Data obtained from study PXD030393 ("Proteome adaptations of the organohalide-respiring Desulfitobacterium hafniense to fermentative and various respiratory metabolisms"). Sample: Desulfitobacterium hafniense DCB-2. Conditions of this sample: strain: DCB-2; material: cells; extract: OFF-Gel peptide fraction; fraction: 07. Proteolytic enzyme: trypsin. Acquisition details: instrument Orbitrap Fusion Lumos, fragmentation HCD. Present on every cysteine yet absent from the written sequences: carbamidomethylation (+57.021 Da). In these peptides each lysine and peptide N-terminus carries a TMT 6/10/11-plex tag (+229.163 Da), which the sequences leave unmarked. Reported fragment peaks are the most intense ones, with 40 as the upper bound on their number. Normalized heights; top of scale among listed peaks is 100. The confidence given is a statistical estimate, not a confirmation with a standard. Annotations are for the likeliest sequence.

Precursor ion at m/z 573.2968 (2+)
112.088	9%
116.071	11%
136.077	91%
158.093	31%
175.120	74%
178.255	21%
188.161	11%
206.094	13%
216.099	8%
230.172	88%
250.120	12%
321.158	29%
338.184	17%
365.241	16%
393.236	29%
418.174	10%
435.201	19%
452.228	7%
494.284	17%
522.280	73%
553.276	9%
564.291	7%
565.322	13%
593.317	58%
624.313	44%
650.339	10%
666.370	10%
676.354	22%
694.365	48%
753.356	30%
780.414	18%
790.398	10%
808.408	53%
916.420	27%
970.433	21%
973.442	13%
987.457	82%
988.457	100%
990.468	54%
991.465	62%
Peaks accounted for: 136.077 is Imm-Y, 230.172 is whole tag, 175.120 is y1, 522.280 is b2, 593.317 is b3, 808.408 is b5, 694.365 is b4, 624.313 is y5, 158.093 is y1-NH3, 753.356 is y6, 393.236 is b1, 321.158 is y2-NH3, 676.354 is b4-H2O, 435.201 is y3-NH3, 780.414 is a5, 338.184 is y2, 494.284 is a2, 365.241 is a1, 565.322 is a3, 790.398 is b5-H2O, 666.370 is a4, 112.088 is Imm-R-NH3, 553.276 is y4, 216.099 is TN internal, 564.291 is precursor-H2O²⁺, 452.228 is y3
Top candidate: YEATNYR
Certainty: firm, 99%
PTMs: only the fixed ones | Calculated mass: 1144.5716 Da | Explained intensity: 65% | Bonds covered: 6 of 6 | Protein match: ATP-dependent helicase/nuclease subunit A (addA, B8FXD7) | Position in protein: 838-844 | Species: Desulfitobacterium hafniense | Residues whose order the peaks leave open: none